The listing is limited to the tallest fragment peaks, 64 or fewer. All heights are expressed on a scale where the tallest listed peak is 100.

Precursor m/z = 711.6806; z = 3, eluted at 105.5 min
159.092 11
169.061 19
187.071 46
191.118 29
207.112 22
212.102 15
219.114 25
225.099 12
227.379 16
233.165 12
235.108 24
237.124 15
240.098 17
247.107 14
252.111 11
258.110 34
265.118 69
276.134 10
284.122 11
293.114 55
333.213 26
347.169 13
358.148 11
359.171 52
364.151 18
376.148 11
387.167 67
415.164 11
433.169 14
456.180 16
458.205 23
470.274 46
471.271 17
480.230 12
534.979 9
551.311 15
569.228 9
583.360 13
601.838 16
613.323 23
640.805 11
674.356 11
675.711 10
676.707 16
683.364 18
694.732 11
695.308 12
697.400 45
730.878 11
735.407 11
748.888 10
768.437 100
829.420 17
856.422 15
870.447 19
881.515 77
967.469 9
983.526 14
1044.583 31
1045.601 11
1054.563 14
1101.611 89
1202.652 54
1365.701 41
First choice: EGAFAYEYTGYLANIHSVK (secure, 99%)
Chemical formula: C99H141N23O30
Calculated monoisotopic mass: 2132.0215 Da
Bond coverage: 13 of 18
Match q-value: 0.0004
Protein: Glucose-1-phosphate adenylyltransferase, GlgD subunit (glgD, A0A0H2ZNV9)
Position in protein: 230-248
Organism: Streptococcus pneumoniae
Measured neutral mass: 2132.020 Da
What each peak is: 169.061 -> b2-H2O; 187.071 -> b2; 191.118 -> int(AF-CO); 207.112 -> int(AY-CO); 219.114 -> int(AF); 225.099 -> int(HS); 235.108 -> int(AY); 237.124 -> int(YT-CO); 240.098 -> b3-H2O; 247.107 -> int(YT-H2O); 258.110 -> b3; 265.118 -> int(YT); 276.134 -> int(GAF); 293.114 -> int(YE); 333.213 -> y3; 364.151 -> int(AYE); 387.167 -> b4-H2O; 456.180 -> int(YEY); 458.205 -> b5-H2O; 470.274 -> y4; 551.311 -> y10++; 583.360 -> y5; 601.838 -> y11++; 674.356 -> y12-H2O++; 683.364 -> y12++; 697.400 -> y6; 768.437 -> y7; 829.420 -> y14++; 856.422 -> y15-NH3++; 881.515 -> y8; 1044.583 -> y9; 1101.611 -> y10; 1202.652 -> y11; 1365.701 -> y12

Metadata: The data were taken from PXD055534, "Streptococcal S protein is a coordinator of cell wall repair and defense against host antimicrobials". Sample organism: Streptococcus pneumoniae D39. Digestion protease: trypsin. MS/MS acquired on Orbitrap Exploris 480.